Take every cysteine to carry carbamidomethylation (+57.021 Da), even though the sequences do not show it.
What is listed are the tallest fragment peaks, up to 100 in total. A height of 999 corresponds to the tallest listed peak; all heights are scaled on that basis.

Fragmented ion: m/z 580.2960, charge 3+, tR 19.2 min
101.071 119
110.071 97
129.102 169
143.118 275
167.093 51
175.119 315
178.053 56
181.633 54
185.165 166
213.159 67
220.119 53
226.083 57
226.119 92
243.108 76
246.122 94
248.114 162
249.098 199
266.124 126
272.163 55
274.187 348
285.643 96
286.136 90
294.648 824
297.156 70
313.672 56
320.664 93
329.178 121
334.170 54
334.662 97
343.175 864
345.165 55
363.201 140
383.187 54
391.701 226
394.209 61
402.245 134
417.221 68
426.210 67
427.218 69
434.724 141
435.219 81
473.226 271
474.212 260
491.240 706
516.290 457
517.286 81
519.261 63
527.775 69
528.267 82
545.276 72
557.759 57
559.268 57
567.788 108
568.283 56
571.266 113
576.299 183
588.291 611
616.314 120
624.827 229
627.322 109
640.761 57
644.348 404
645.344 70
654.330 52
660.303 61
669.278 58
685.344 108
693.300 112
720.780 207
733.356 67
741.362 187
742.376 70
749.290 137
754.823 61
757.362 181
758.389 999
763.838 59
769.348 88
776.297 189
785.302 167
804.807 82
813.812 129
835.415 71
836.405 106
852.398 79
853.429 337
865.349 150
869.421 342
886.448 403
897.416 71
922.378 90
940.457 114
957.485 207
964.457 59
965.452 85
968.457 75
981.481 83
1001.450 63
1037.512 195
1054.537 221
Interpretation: QHPQPPPAQNQNQVR
Confidence: 0.99
Competing matches: none close
Mods: none
Elemental formula: C73H115N27O23
Monoisotopic mass: 1737.8659 Da
Cleavages seen: 12 of 14
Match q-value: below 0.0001
Protein match: Zyxin (Zyx, Q62523)
Protein's organism: Mus musculus
Stretches of unproven order: Q1-H2, P3-Q4
Peak assignments:
175.119,y_1
274.187,y_2
402.245,y_3
516.290,y_4
644.348,y_5
758.389,y_6
886.448,y_7
957.485,y_8
1054.537,y_9
527.775,y_9(2+)
576.299,y_10(2+)
624.827,y_11(2+)
266.124,b_2
491.240,b_4
246.122,b_4(2+)
588.291,b_5
294.648,b_5(2+)
685.344,b_6
343.175,b_6(2+)
391.701,b_7(2+)
853.429,b_8
427.218,b_8(2+)
981.481,b_9
733.356,b_13(2+)
627.322,y_5-NH3
741.362,y_6-NH3
869.421,y_7-NH3
435.219,y_7-NH3(2+)
940.457,y_8-NH3
1037.512,y_9-NH3
519.261,y_9-NH3(2+)
567.788,y_10-NH3(2+)
616.314,y_11-NH3(2+)
248.114,b_2-H2O
249.098,b_2-NH3
345.165,b_3-H2O
473.226,b_4-H2O
474.212,b_4-NH3
571.266,b_5-NH3
285.643,b_5-H2O(2+)
286.136,b_5-NH3(2+)
334.170,b_6-H2O(2+)
334.662,b_6-NH3(2+)
383.187,b_7-NH3(2+)
835.415,b_8-H2O
836.405,b_8-NH3
964.457,b_9-NH3
101.071,a_1
226.119,internal PQ
243.108,internal QN
297.156,internal PAQ
363.201,internal PPPA
394.209,internal PPAQ
110.071,immonium H

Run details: Sample: Mus musculus. Proteins were proteolysed with trypsin. Which instrument and fragmentation? Orbitrap Eclipse and HCD.